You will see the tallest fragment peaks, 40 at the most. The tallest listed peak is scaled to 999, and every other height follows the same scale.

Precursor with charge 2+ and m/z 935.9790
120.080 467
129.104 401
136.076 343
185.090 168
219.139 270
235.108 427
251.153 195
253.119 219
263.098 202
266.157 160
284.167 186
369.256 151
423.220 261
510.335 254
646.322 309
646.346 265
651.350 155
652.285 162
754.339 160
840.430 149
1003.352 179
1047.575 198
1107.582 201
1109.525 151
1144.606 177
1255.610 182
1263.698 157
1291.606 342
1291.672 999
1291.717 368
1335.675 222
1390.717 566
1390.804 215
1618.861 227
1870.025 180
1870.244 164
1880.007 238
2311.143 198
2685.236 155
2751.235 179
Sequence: SPVLIIHGTEDEVIDFS
Conf.: 0.90
Alternative assignments: nothing close
Modifications: none | Chemical formula: C84H131N19O29 | Monoisotopic mass: 1869.9360 Da | Matched intensity: 45% | Bonds covered: 7 of 16 | Order taken from the database: S1-P2, I6-E10, D11-E12, I14-D15, F16-S17
Peak assignments: 1291.67 -> b12 | 1390.72 -> b13 | 120.08 -> imm(F) | 235.11 -> y2-H2O | 646.32 -> b12++ | 510.34 -> b5 | 1618.86 -> b15 | 253.12 -> y2 | 1047.58 -> b10 | 251.15 -> int. IH | 284.17 -> b3 | 1144.61 -> b11-H2O | 185.09 -> b2 | 266.16 -> b3-H2O

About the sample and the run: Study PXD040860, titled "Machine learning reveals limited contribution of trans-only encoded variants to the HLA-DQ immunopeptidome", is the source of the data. The sample was sourced from Homo sapiens. Recorded for this sample: run type: fraction series; strain: IHW09063; material: HLA-homozygous B lymphoblastoid cells; medium: RPMI with 15% fetal bovine serum and sodium pyruvate; extract: HLA-DQ-bound peptides (SPVL3 antibody affinity eluate); fraction: RP-HPLC fraction 25. Take into account that no protease digestion was applied to these peptides. Spectrometer: TripleTOF 5600.